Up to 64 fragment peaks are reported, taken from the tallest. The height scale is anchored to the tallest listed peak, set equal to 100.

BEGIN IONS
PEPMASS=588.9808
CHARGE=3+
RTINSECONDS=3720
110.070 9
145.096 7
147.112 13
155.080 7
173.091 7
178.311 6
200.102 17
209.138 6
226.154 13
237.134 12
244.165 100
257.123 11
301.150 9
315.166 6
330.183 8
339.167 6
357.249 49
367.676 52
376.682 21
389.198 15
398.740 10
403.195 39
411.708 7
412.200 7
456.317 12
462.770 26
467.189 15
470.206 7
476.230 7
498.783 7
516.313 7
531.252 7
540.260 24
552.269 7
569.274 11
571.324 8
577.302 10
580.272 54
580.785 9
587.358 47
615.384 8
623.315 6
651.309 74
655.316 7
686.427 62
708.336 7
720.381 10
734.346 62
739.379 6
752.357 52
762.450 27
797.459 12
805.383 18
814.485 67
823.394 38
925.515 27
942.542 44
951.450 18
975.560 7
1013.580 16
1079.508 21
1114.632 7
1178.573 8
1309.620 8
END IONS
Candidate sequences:
- HVDDLATAQQVMVLPK [firm, 99%]
Molecular formula: C77H129N21O24S | Precursor error: -1.9 ppm | Share of listed intensity explained: 85% | Bonds covered: 13 of 15 | Observed mass: 1763.921 Da | Residues whose order the peaks leave open: H1-V2
Peak labels: 110.07 -> immonium H; 145.10 -> internal AT-CO; 147.11 -> y1; 155.08 -> internal AT-H2O; 173.09 -> internal AT; 200.10 -> internal AQ; 209.14 -> a2; 226.15 -> y2-H2O; 237.13 -> b2; 244.17 -> y2; 257.12 -> internal QQ; 301.15 -> internal TAQ; 330.18 -> internal VMV; 357.25 -> y3; 367.68 -> b7-H2O^2; 376.68 -> b7^2; 403.20 -> b8-H2O^2; 412.20 -> b8^2; 456.32 -> y4; 467.19 -> b4; 476.23 -> b9^2; 498.78 -> y9-NH3^2; 531.25 -> b10-H2O^2; 540.26 -> b10^2; 580.27 -> b5; 580.79 -> b11-H2O^2; 587.36 -> y5; 623.32 -> a6; 651.31 -> b6; 655.32 -> b12^2; 686.43 -> y6; 734.35 -> b7-H2O; 752.36 -> b7; 797.46 -> y7-NH3; 805.38 -> b8-H2O; 814.49 -> y7; 823.39 -> b8; 925.52 -> y8-NH3; 942.54 -> y8; 951.45 -> b9; 1013.58 -> y9; 1079.51 -> b10; 1114.63 -> y10; 1178.57 -> b11; 1309.62 -> b12

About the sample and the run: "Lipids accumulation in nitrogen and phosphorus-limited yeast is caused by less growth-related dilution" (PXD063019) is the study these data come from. Species listed for the study: Yarrowia lipolytica and Rhodotorula toruloides. Conditions of this sample: strain: IFO0880; material: cells; method: label-free data-dependent acquisition, Orbitrap Fusion Lumos. Digestion enzyme: trypsin. Peptide fragmentation: HCD.